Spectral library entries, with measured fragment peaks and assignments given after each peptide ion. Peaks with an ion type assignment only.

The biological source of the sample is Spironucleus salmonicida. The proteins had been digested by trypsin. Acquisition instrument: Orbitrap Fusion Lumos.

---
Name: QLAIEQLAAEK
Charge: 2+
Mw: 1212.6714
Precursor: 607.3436
peaks:
  129.10: 37  # y1-18
  130.09: 24  # y1-17
  147.11: 97  # y1
  157.13: 94  # int. LA-28
  185.13: 76  # int. LA
  214.15: 384  # a2
  224.14: 141  # b2-18
  242.15: 216  # b2
  258.14: 82  # y2-18
  276.15: 86  # y2
  295.18: 131  # b3-18
  296.16: 153  # b3-17
  313.19: 208  # b3
  347.19: 273  # y3
  353.18: 38  # int. IEQ-18
  371.19: 98  # int. IEQ
  408.26: 56  # b4-18
  409.24: 99  # b4-17
  418.23: 322  # y4
  442.23: 75  # int. AIEQ
  527.32: 32  # a5
  531.31: 210  # y5
  537.30: 36  # b5-18
  538.29: 32  # b5-17
  555.31: 76  # b5
  598.34: 906  # p-18^2+
  641.36: 29  # y6-18
  642.35: 124  # y6-17
  659.37: 321  # y6
  665.36: 136  # b6-18
  770.40: 184  # y7-18
  778.44: 151  # b7-18
  788.41: 1000  # y7
  849.48: 127  # b8-18
  901.50: 466  # y8
  920.52: 72  # b9-18
  972.53: 811  # y9
  1049.56: 35  # b10-18
  1085.61: 33  # y10
Match probability: 99%

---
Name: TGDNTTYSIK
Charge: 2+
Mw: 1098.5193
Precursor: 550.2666
peaks:
  159.08: 350  # b2
  347.23: 408  # y3
  510.29: 279  # y4
  611.34: 868  # y5
  712.39: 1000  # y6
  826.43: 367  # y7
  941.45: 988  # y8
  998.48: 953  # y9
Match probability: 99%

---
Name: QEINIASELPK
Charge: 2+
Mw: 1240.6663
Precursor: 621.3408
peaks:
  244.16: 728  # y2
  573.32: 359  # y5
  612.33: 734  # p-18^2+
  644.36: 1000  # y6
  871.49: 284  # y8
  984.57: 425  # y9
Match probability: 99%